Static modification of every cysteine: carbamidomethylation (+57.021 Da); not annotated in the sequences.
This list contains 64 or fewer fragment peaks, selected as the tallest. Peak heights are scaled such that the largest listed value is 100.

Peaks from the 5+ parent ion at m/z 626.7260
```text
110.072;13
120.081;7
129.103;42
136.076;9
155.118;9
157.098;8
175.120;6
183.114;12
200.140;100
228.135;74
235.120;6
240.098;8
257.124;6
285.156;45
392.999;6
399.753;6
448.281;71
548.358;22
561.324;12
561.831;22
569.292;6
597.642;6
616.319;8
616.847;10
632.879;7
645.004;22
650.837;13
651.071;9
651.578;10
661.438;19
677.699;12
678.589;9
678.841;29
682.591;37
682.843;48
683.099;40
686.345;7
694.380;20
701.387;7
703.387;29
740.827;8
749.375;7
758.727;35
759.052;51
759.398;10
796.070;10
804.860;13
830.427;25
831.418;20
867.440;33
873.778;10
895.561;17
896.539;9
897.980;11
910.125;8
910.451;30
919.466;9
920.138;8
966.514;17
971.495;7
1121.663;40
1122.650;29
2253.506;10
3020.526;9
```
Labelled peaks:
175.120 y1 +R
548.358 y4 +LLF
661.438 y5 +I
399.753 y6(2+) +H
895.561 y7 +P
448.281 y7(2+)
1121.663 y9 +PE
561.324 y9(2+)
694.380 y11(2+) +HE
897.980 y14(2+) +YMI
966.514 y15(2+) +H
677.699 y16(3+) +V
758.727 y18(3+) +GW
830.427 y20(3+) +SQ
228.135 b2 +NL
285.156 b3 +G
749.375 b13(2+)
616.847 y10-H2O(2+)
200.140 a2
129.103 int. GV-CO
157.098 int. GV
235.120 int. PH
257.124 int. QQ
110.072 immonium H
120.081 immonium F
136.076 immonium Y
561.831 y9(2+) M+1
Proposed peptide: NLGVQQSQGWVHYMIHEPEPHILLFR with an M+1 precursor
Match probability: 0.90
Molecular formula: C144H214N40O37S | Monoisotopic mass: 3127.5814 Da | From protein: Cyclin-dependent kinases regulatory subunit 1 (CKS1B, P61024) | Residues: 45-70 | Taxon: Homo sapiens | Neutral mass: 3128.594 Da (M+1 peak) | Residues the ladder does not order: N1-L2, V4-Q6, S7-Q8, G9-W10, M14-I15, H16-E17, P18-E19, L23-F25

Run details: The sample under study is from Homo sapiens. Enzyme used for proteolysis: trypsin. The technique used to fragment the peptides was HCD.